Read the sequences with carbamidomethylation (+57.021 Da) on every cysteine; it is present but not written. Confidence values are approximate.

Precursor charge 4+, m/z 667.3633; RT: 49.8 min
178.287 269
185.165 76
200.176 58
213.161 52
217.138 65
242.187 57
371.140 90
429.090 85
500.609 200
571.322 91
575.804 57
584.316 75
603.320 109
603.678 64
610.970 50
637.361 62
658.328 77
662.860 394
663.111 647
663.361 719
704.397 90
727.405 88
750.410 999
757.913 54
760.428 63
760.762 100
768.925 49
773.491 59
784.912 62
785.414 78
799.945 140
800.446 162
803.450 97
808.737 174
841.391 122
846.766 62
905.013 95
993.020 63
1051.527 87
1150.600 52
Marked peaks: y7 = 773.49 | y11^2 = 637.36 | y13^2 +PE = 750.41 | y13^3 = 500.61 | y14^2 +V = 799.95 | y15^3 +L = 571.32 | y16^2 +P = 905.01 | y16^3 = 603.68 | y20^3 = 727.41 | y21^3 +V = 760.43 | b11^2 = 584.32 | b3-NH3 = 371.14 | b8-NH3 = 841.39 | b10-NH3 = 1051.53 | b11-NH3 = 1150.60 | b11-NH3^2 = 575.80 | parent-H2O^4 = 662.86 | parent-NH3^4 = 663.11 | internal LV-CO = 185.17 | internal LV = 213.16 | parent-NH3^4 13C = 663.36 | y21^3 13C = 760.76 | y14^2 13C = 800.45
Sequence: QMQVGGKD[+14.0157]PLVPEE[+14.0157]NDKTTVIALR - 0.15; QMQVGGKD[+14.0157]PLVPEEND[+14.0157]KTTVIALR - 0.05; QMQVGGK[+14.0157]DPLVPEE[+14.0157]NDKTTVIALR - 0.05
Precursor neutral mass: 2665.424 Da

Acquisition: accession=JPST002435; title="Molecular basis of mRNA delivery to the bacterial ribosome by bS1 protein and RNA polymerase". The biological material was derived from Escherichia coli. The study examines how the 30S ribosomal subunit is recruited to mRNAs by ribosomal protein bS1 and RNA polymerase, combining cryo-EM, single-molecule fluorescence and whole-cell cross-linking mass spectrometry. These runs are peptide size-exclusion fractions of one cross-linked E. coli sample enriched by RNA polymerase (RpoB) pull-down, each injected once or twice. Recorded for this sample: fraction: peptide SEC fraction 7. Protease for the digest: trypsin. The mass spectrometer used was Orbitrap Fusion Lumos, with HCD as the fragmentation method.